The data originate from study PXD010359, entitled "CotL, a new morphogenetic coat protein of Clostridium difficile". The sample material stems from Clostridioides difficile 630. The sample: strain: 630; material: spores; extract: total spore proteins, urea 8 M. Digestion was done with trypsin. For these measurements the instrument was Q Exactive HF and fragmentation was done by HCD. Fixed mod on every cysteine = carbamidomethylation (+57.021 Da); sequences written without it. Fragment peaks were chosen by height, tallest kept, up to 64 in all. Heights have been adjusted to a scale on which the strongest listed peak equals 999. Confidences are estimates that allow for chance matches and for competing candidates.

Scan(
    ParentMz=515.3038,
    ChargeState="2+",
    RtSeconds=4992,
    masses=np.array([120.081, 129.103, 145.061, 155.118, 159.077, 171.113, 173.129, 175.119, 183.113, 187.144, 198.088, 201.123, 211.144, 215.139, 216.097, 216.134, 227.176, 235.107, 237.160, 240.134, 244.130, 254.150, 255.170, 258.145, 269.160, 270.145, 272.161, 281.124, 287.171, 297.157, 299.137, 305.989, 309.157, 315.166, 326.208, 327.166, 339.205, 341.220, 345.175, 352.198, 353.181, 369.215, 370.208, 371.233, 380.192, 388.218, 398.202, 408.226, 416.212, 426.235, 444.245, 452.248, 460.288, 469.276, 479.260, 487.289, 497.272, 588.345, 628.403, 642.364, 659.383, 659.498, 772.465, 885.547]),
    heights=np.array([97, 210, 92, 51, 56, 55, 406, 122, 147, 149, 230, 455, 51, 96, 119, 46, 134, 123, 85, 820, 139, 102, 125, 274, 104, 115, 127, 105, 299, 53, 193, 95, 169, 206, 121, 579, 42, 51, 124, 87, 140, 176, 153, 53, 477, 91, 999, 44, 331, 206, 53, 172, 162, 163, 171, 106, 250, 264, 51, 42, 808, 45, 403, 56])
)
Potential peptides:
- (carb)-TLLAQTLAR [0.85]
Molecular formula: C44H80N14O14
Precursor mass error: -4.7 ppm
Bonds covered: 6 of 8
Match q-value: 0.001
Residues whose order the peaks leave open: T6-A8
Labelled peaks: b2-H2O at 240.13 | y6 at 659.38 | y7 at 772.47 | b2 at 258.15 | y5 at 588.35 | y4 at 460.29 | y1 at 175.12 | b1 at 145.06 | y8 at 885.55 | b3 at 371.23 | y6-NH3 at 642.36